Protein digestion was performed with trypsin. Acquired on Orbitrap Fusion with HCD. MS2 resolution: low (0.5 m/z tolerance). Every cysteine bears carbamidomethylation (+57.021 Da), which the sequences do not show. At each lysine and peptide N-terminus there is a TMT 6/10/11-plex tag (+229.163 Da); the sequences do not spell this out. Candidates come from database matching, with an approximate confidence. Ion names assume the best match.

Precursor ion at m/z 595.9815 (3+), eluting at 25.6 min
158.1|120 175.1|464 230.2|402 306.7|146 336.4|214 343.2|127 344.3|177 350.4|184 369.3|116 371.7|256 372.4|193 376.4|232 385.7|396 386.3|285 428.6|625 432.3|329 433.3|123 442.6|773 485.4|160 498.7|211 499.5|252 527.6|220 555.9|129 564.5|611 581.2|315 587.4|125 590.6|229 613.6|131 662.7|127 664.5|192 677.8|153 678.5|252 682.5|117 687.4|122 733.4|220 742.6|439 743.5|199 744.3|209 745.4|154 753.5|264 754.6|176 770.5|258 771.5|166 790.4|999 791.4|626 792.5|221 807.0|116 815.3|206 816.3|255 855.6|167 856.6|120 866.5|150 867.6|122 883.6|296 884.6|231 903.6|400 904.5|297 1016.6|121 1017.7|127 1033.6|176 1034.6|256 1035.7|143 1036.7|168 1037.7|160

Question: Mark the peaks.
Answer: 790.4 = y8; 442.6 = b6^2; 791.4 = y8 isotope; 175.1 = y1; 903.6 = y9; 385.7 = b5^2; 432.3 = y4; 904.5 = y9 isotope; 883.6 = b6; 386.3 = b1; 753.5 = b5-NH3; 770.5 = b5; 527.6 = b8^2; 733.4 = y7; 350.4 = b4^2; 344.3 = y3-NH3; 855.6 = a6; 771.5 = b5 isotope; 866.5 = b6-NH3; 613.6 = b10^2; 555.9 = b9^2; 433.3 = y4 isotope; 1016.6 = y10; 158.1 = y1-NH3

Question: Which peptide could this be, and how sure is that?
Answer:
1. RPESALLGGS[Formyl]EAGER	0.90

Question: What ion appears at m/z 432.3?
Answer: mz=432.3; ion=y4; description=the last 4 residues (AGER), charge 1+

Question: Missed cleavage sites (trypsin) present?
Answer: There are none.

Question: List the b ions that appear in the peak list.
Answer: b1, b4, b5, b6, b8, b9 and b10.